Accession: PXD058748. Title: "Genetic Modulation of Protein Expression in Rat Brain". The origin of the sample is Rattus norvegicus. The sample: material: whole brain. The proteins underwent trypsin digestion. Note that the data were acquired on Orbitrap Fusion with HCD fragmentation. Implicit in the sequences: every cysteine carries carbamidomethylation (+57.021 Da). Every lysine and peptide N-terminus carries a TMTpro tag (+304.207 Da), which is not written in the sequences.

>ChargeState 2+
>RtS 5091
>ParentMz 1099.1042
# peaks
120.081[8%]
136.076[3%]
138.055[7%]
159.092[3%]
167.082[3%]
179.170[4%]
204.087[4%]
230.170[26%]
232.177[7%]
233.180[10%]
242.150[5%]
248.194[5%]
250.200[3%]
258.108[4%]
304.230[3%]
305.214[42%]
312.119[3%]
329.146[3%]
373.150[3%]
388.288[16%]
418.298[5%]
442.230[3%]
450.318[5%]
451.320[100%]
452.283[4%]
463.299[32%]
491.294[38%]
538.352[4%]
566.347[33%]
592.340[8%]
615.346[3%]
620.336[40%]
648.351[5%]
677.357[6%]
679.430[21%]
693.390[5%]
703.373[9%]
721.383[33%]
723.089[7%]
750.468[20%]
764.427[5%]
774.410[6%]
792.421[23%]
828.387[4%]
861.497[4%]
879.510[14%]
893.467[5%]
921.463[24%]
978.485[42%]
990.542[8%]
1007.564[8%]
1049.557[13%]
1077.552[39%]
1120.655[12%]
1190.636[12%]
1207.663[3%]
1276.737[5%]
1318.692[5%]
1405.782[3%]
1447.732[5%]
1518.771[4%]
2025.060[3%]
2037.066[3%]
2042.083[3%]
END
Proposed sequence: WETAEGVLQEALDK [0.99]
Mods: only the fixed ones; Error: +0.7 ppm; Intensity explained: 80%; Backbone bonds with an ion: 13 of 13; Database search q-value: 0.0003; Precursor neutral mass: 2196.194 Da; Order taken from the database: none
Assigned peaks:
y1	451.32
y2	566.35
y3	679.43
y4	750.47
y5	879.51
y6	1007.56
y7	1120.66
y9	1276.74
y10	1405.78
b1	491.29
b2	620.34
b3	721.38
b4	792.42
b5	921.46
b6	978.49
b7	1077.55
b8	1190.64
b9	1318.69
b10	1447.73
b11	1518.77
y5-H2O	861.50
y6-NH3	990.54
b3-H2O	703.37
b4-H2O	774.41
a1	463.30
a2	592.34
a3	693.39
a4	764.43
a5	893.47
a7	1049.56
LQ internal	242.15
QE internal	258.11
QEA internal	329.15
LQEA internal	442.23
imm. W	159.09
intact tag	305.21